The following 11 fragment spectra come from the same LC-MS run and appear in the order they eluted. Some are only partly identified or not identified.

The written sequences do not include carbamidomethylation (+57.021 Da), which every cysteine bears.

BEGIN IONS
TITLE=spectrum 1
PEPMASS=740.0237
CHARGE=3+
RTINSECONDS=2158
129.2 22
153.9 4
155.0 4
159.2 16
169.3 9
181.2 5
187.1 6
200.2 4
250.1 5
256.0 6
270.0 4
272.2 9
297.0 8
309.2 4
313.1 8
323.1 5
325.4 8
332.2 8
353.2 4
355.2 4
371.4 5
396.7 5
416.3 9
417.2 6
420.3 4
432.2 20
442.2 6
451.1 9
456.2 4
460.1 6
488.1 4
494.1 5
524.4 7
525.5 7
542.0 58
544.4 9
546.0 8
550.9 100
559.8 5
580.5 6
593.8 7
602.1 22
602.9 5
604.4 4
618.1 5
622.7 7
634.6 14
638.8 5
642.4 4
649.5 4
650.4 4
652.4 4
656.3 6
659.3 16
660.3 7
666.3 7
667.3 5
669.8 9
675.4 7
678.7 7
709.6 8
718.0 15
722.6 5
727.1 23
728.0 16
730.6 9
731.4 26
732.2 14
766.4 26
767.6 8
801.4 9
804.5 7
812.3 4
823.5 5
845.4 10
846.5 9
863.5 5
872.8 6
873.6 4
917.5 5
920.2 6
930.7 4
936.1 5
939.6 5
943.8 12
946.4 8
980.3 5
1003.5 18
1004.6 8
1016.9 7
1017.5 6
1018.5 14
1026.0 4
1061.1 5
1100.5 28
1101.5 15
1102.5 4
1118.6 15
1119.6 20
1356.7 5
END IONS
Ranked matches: not identified

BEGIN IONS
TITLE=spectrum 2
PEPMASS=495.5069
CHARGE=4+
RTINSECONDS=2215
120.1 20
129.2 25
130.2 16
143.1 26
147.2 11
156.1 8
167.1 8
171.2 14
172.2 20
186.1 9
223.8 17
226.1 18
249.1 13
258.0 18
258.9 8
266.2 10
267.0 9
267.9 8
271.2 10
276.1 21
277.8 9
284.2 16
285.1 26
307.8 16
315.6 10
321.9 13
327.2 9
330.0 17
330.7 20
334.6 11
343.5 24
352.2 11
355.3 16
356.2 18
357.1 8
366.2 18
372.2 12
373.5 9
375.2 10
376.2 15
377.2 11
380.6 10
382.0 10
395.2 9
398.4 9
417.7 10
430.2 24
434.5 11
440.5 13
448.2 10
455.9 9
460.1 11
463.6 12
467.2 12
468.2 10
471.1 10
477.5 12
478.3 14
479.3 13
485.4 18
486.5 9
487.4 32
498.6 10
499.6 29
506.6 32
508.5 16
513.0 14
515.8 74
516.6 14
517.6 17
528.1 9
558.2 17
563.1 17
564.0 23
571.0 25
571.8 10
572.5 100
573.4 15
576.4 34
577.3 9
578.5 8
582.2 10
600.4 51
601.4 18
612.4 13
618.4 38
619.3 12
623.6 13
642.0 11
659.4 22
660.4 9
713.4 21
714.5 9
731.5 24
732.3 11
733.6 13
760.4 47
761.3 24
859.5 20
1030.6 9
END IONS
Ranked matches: no confident match

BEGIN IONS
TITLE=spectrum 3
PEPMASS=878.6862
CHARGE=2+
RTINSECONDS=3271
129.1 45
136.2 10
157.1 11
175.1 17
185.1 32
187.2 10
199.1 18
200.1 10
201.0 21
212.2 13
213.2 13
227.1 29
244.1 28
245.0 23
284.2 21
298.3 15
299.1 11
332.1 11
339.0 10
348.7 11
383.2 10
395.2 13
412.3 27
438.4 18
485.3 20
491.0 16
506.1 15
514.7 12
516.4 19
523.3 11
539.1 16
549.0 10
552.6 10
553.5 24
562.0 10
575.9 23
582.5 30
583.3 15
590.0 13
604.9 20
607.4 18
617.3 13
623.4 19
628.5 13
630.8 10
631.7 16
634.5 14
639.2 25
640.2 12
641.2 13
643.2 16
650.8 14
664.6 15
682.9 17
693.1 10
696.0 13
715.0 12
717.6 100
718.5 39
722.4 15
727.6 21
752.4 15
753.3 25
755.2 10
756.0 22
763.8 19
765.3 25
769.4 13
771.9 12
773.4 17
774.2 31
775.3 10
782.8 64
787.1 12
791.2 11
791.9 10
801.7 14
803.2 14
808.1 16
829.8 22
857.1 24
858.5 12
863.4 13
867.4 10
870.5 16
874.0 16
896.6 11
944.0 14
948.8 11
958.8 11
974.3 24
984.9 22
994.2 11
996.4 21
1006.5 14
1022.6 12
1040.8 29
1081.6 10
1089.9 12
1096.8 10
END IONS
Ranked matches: no confident match

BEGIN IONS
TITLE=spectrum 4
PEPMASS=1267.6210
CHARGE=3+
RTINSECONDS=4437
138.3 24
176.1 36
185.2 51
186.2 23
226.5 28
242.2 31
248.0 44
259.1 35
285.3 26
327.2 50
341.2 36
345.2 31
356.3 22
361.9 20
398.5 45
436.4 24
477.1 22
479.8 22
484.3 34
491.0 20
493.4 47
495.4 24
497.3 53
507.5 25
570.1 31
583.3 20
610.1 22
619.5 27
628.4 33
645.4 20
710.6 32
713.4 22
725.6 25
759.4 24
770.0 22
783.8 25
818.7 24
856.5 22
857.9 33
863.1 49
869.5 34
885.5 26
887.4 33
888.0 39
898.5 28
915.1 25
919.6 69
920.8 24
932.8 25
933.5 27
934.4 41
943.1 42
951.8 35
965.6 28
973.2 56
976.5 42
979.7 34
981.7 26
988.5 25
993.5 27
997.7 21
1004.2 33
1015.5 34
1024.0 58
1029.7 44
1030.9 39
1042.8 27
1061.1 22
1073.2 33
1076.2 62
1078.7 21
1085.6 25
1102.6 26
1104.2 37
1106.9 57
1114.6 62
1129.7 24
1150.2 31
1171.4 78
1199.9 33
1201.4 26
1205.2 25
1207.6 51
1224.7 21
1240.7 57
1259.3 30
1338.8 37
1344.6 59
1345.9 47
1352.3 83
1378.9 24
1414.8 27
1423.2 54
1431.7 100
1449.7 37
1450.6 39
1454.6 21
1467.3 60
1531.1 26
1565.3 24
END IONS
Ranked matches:
1. LVGVQIMQAGTPSSNGFEGSLYNPNDGKTYSGSVTPK: outside chance
Identified fragments: 345.2 -> y3; 1450.6 -> y14; 1352.3 -> y26²⁺; 1531.1 -> y30²⁺; 1102.6 -> y32³⁺; 497.3 -> b5; 869.5 -> b8; 997.7 -> b10; 1224.7 -> b24²⁺; 185.2 -> a2; 242.2 -> a3; 713.4 -> a7

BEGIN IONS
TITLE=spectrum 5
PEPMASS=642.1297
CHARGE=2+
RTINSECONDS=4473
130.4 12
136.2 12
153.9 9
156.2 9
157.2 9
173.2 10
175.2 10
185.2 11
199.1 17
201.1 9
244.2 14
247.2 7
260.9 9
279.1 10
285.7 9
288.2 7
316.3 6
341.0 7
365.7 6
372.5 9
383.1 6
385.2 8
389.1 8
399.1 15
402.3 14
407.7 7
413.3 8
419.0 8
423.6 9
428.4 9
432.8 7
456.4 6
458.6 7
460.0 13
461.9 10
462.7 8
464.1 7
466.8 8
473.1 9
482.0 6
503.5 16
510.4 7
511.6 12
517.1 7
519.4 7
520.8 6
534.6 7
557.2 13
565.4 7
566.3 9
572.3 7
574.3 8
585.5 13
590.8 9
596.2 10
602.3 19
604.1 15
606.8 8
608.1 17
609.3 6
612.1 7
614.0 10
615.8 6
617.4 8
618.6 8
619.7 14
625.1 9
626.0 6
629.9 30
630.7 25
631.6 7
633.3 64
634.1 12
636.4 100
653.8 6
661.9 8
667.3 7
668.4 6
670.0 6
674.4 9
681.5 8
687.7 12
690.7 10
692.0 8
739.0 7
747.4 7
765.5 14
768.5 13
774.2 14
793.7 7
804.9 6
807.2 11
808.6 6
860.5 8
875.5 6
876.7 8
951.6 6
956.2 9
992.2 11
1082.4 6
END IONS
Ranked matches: not identified

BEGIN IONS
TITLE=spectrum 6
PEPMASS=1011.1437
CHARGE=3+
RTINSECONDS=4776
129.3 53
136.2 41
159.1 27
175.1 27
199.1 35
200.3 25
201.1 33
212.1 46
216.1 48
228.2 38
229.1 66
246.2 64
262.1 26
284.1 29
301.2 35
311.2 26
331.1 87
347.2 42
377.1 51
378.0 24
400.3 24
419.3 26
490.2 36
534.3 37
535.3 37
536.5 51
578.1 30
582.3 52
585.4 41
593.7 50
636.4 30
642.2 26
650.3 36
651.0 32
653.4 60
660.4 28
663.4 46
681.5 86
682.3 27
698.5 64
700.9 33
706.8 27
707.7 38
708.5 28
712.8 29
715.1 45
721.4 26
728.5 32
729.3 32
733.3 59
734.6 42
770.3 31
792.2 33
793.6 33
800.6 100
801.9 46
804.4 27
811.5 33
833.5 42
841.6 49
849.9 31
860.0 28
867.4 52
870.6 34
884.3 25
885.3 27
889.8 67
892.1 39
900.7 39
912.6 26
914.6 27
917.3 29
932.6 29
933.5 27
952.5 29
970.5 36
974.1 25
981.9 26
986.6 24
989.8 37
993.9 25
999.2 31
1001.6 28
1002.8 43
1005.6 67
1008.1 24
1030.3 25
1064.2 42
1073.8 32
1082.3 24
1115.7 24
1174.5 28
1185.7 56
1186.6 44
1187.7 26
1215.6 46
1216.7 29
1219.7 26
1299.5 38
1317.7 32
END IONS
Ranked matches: not identified

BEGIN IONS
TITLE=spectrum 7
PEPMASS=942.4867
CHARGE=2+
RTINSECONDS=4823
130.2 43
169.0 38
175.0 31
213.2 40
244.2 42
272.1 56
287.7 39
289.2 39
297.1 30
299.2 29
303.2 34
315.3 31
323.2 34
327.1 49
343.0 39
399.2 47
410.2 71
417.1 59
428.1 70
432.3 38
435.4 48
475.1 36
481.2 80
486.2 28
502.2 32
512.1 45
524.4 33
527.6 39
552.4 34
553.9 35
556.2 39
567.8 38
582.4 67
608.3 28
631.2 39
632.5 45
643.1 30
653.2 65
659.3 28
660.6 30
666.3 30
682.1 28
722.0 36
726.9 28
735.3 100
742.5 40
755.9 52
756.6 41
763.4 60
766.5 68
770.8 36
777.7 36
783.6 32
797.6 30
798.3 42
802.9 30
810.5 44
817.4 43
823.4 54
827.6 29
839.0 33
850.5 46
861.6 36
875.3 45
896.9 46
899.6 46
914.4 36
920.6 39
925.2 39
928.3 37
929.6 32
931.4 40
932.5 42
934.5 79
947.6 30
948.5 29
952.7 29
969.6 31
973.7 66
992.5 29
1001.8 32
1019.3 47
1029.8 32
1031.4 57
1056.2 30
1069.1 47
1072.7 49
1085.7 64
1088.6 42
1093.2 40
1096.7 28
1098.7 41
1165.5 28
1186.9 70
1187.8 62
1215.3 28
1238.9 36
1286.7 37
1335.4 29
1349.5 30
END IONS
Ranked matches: unassigned

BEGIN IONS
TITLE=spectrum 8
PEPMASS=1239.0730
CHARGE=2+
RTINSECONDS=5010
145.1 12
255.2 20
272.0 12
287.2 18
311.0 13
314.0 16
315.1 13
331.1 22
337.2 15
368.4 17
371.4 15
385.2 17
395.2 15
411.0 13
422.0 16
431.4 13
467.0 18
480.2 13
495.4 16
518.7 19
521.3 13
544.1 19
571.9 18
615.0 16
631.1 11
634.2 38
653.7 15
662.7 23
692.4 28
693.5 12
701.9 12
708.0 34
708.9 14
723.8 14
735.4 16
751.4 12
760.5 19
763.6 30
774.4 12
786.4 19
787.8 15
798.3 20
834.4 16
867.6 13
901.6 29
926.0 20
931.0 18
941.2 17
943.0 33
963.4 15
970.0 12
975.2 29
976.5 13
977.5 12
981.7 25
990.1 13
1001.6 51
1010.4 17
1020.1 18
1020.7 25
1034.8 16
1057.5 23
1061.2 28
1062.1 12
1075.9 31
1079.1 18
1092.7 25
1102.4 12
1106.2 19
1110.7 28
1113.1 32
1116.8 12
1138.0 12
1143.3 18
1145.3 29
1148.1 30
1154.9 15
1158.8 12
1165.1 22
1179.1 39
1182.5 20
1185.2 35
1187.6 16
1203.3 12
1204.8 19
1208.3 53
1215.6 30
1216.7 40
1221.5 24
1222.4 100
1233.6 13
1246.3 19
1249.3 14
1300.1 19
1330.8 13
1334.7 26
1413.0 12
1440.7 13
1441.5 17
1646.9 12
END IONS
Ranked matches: unknown

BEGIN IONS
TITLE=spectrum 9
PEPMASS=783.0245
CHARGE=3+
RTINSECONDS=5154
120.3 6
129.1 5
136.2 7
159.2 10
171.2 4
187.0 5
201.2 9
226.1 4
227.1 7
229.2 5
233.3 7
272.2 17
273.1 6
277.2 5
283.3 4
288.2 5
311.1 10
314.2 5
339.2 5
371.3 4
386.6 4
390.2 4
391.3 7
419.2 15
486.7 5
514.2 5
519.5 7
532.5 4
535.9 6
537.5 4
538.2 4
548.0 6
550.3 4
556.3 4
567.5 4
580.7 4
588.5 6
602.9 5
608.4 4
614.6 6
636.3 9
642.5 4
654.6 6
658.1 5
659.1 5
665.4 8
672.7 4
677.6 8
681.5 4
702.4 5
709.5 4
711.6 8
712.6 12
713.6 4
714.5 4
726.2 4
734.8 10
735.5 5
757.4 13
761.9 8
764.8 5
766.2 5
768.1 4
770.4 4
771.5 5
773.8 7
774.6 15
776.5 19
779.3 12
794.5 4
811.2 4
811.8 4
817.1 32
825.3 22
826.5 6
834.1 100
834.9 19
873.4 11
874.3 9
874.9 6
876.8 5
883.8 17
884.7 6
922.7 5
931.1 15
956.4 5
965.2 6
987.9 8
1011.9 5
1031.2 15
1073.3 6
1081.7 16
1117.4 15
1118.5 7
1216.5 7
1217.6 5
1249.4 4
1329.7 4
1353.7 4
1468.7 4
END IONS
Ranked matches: unidentified

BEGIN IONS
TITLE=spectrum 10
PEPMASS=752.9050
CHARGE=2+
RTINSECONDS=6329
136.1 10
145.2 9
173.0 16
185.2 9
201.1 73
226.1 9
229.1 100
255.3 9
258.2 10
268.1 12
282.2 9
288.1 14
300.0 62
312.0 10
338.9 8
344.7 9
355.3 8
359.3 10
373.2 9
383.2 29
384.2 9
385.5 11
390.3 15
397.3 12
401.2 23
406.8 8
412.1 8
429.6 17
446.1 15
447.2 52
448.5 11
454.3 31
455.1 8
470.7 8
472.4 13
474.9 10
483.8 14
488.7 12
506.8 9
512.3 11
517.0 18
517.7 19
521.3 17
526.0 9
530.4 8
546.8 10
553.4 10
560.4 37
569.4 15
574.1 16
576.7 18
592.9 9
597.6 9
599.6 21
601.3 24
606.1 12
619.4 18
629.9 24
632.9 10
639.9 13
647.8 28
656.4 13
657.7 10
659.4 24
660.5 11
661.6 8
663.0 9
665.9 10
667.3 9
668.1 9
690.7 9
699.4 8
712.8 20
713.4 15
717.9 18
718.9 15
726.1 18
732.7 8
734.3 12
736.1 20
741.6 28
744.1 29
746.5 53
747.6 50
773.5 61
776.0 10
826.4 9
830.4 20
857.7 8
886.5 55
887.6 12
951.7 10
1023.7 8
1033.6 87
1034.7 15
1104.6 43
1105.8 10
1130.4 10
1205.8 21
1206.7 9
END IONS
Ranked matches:
1. VERPHLDWPLSR: favoured
Identified fragments: 472.4 -> y4; 773.5 -> y6; 886.5 -> y7; 1023.7 -> y8; 229.1 -> b2; 385.5 -> b3; 619.4 -> b5; 1033.6 -> b8; 601.3 -> b5-H2O; 830.4 -> b7-NH3; 201.1 -> a2; 454.3 -> a4 or y4-H2O; 744.1 -> p-H2O²⁺; 887.6 -> y7 isotope; 1034.7 -> b8 isotope

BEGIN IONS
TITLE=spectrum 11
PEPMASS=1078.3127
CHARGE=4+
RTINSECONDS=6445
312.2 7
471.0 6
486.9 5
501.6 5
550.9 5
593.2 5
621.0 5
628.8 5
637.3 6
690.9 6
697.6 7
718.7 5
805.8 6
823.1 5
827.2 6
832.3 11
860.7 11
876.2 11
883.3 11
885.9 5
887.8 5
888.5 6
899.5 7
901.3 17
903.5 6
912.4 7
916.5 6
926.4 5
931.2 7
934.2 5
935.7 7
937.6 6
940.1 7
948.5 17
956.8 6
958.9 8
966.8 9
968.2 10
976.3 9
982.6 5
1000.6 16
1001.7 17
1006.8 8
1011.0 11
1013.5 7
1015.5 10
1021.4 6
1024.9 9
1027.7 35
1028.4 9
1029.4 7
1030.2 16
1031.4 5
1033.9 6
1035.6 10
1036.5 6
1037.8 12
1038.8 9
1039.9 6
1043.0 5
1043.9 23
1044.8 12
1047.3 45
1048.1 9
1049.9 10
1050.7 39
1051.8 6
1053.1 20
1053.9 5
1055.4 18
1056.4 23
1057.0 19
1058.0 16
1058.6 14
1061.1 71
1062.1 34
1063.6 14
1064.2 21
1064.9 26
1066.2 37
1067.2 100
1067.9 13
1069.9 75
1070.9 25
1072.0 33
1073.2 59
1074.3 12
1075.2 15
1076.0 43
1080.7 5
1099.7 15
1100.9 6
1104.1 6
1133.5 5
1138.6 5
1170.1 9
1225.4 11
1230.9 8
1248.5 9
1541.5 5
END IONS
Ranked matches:
1. KAQVMVDEVVMPTLSENYDDLLAIQALSFASVLSKEDLK: uncertain
Identified fragments: 832.3 -> y7; 1138.6 -> y21²⁺; 1027.7 -> y28³⁺; 901.3 -> b8; 1099.7 -> b10; 1076.0 -> b19²⁺; 883.3 -> b8-H2O; 982.6 -> b9-H2O; 1000.6 -> b9 or y9-H2O; 1100.9 -> b10 isotope

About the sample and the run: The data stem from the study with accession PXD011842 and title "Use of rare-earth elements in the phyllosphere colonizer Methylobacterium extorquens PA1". Taxon: Methylorubrum extorquens PA1. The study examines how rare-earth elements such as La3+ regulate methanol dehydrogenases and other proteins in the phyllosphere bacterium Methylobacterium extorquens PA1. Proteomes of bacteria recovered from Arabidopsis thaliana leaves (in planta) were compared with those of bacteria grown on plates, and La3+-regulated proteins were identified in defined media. The sample: strain: PA1; material: bacterial cells; setting: in planta (Arabidopsis thaliana phyllosphere). Enzyme: trypsin. Instrument: Orbitrap Fusion; fragmentation: HCD. Fragment masses are of low resolution, good to about 0.5 m/z.